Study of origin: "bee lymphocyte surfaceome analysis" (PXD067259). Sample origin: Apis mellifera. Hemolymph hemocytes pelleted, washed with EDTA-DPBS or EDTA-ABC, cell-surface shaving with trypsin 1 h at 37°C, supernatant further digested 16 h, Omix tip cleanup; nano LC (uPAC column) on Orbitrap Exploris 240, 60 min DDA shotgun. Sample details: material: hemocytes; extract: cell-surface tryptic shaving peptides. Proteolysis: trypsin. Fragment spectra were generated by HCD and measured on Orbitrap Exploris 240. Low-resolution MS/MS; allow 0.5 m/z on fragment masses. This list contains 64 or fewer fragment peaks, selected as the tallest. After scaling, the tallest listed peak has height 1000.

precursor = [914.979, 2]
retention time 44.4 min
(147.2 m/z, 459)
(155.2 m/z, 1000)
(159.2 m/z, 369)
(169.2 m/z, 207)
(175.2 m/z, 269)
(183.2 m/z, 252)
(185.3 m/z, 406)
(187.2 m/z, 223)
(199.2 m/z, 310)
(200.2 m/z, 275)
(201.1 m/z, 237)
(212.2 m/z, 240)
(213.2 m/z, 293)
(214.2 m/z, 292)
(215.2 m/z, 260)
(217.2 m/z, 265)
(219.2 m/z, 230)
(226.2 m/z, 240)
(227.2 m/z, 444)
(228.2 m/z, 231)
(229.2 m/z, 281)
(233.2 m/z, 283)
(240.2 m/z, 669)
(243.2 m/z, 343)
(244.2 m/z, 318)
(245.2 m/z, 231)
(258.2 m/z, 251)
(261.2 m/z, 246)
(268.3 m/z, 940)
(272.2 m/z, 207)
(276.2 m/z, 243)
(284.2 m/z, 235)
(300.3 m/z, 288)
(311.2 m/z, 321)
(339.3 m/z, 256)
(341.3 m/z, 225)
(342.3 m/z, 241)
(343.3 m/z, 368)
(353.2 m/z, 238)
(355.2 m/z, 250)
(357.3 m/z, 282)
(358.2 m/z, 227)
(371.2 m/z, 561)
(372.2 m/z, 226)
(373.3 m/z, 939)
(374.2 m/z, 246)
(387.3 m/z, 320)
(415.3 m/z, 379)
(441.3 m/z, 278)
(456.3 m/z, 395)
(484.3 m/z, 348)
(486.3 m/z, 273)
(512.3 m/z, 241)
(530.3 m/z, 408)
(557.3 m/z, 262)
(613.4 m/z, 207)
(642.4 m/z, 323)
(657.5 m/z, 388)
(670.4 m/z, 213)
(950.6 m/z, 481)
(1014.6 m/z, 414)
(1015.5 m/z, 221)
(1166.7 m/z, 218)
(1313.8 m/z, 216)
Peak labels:
m/z 147.2: y1+
m/z 185.3: b2+
m/z 258.2: y2-H2O+
m/z 276.2: y2+
m/z 339.3: b4+
m/z 355.2: y3-H2O+
m/z 373.3: y3+
m/z 374.2: y3+ isotope
m/z 486.3: y4+
m/z 657.5: y6+
m/z 1014.6: y9+
m/z 1015.5: y9+ isotope
Match: IAPGIFDTPM(ox)LGNLPEK
Conf.: fairly high, 90%
Elemental formula: C83H133N19O25S
Explained intensity: 21%
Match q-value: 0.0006
From protein: 3-hydroxyacyl-CoA dehydrogenase type-2 (725274, A0A7M7G1R7)
Residues: 189-205
Taxon: Apis mellifera
Measured neutral mass: 1827.943 Da
Order not fixed by the main ion series: I1-A2, P3-G4, I5-T8, P9-L11, G12-N13